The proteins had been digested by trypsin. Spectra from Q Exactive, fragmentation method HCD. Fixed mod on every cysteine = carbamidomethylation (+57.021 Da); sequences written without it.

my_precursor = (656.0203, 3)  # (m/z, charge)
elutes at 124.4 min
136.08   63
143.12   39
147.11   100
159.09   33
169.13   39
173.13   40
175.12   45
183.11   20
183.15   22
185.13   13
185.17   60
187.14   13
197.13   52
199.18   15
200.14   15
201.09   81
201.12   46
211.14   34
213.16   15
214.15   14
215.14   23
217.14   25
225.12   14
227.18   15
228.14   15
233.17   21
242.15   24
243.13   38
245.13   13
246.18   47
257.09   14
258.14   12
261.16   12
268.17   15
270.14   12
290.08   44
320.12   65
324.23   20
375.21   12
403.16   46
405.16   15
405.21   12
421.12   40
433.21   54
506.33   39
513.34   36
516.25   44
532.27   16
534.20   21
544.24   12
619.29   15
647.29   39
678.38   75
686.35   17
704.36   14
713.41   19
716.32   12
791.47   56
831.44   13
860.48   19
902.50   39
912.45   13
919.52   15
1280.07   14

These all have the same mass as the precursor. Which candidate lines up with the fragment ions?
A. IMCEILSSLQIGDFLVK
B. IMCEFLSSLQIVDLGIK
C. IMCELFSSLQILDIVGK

Option: A; peptide: IMCEILSSLQIGDFLVK.

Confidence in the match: 0.99
Fragment annotation: y1+ +K 147.11; y2+ +V 246.18; y4+ +FL 506.33; y6+ +GD 678.38; y7+ +I 791.47; y8+ +Q 919.52; b2+ +IM 245.13; b3+ +C 405.16; b4+ +E 534.20; b5+ +I 647.29; y8-NH3+ 902.50; a2+ 217.14; a5+ 619.29; internal GDF 320.12; internal CEI 403.16; internal MCE 421.12; internal IGDF 433.21; internal CEIL 516.25